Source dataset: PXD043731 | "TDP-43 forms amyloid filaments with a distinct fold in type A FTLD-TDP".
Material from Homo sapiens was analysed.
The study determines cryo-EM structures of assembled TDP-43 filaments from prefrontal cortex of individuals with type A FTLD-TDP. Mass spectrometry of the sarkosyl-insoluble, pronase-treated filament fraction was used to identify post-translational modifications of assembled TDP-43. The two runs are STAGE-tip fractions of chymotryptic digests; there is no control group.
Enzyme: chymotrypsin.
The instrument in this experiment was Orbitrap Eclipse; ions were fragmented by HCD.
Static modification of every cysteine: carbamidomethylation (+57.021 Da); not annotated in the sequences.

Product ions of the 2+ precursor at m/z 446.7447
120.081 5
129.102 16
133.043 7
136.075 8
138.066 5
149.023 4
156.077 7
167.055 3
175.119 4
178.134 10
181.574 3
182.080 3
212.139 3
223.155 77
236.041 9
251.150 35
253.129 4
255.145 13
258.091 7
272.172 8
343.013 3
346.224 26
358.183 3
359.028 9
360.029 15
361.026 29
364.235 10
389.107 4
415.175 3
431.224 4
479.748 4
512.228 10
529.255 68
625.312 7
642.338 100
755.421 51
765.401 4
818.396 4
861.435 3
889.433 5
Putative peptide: HIIPCPR 95%; else HLLPCRP 5%
The evidence is split between these peptides.
Mods: only the fixed ones
Theoretical neutral mass: 891.4749 Da
Precursor error: -0.1 ppm
Intensity explained: 72%
Bonds covered: 5 of 6
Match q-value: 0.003
Neutral mass: 891.475 Da
Specificity: one end was not made by the enzyme
Order not fixed by the main ion series: P4-C5
Labelled peaks, assuming the first:
| m/z | ion |
|---|---|
| 133.04 | imm. C(cam) |
| 175.12 | y1 |
| 223.16 | a2 |
| 251.15 | b2 |
| 255.15 | y2-NH3 |
| 258.09 | internal PC |
| 272.17 | y2 |
| 346.22 | b3-H2O |
| 364.24 | b3 |
| 415.18 | y3-NH3 |
| 512.23 | y4-NH3 |
| 529.26 | y4 |
| 625.31 | y5-NH3 |
| 642.34 | y5 |
| 755.42 | y6 |